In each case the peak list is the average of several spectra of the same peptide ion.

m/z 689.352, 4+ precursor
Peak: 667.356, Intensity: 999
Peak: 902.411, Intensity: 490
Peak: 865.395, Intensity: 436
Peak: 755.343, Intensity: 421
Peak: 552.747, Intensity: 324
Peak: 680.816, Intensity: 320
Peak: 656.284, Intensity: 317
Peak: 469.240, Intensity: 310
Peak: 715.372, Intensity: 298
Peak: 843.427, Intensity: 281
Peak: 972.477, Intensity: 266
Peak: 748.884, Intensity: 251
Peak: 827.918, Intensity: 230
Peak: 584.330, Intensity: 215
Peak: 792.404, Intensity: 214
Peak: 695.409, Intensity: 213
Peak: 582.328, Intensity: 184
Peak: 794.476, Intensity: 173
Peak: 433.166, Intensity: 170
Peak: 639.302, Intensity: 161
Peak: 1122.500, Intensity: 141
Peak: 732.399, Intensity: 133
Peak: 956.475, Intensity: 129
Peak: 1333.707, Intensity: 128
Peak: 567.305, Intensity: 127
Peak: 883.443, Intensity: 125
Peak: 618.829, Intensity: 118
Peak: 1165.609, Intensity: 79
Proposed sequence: KVIENMQEQASYPADQQVLIHQGK, probability 99%
Chemical formula: C119H192N34O39S
Matched intensity: 62%
Cleavages seen: 14 of 23
Order not fixed by the main ion series: K1-N5, D15-Q17, H21-K24
Ion assignments:
469.240 y4+
582.328 y5+
695.409 y6+
794.476 y7+
1165.609 y10+
618.829 y11++
1333.707 y12+
667.356 y12++
748.884 y13++
792.404 y14++
827.918 y15++
956.475 y17++
584.330 b5+
715.372 b6+
843.427 b7+
972.477 b8+
883.443 y16-NH3++
567.305 b5-NH3+
639.302 internal PADQQV

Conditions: Derived from Zea mays. Fragmentation type: CID.